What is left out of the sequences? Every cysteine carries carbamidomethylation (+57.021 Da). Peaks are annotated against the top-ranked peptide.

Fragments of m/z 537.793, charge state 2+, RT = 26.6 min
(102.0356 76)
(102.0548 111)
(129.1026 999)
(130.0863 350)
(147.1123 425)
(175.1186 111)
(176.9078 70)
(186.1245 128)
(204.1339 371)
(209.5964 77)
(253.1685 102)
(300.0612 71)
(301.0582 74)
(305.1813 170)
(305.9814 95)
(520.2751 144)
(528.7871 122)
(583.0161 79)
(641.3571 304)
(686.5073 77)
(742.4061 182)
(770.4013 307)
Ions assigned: 129.1026 y1-18, 147.1123 y1, 204.1339 y2, 130.0863 y1-17, 770.4013 b6, 641.3571 b5, 742.4061 a6, 305.1813 y3, 186.1245 y2-18, 528.7871 prec-18^2, 102.0548 E immonium, 253.1685 b2-17
Assignment: LRLEEETGK (firm)
PTMs: none; Chemical formula: C45H79N13O17; Share of listed intensity explained: 80%; Backbone bonds with an ion: 4 of 8; Protein's organism: Homo sapiens; Neutral mass: 1073.571 Da

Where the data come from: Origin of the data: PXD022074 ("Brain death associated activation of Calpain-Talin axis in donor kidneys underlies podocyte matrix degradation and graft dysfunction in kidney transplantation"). Derived from Homo sapiens. Sample details: run type: fraction series; material: kidney cortex biopsy, pooled; fraction: gel slice 09. Digestion protease: trypsin. Mass spectrometer: Q Exactive HF.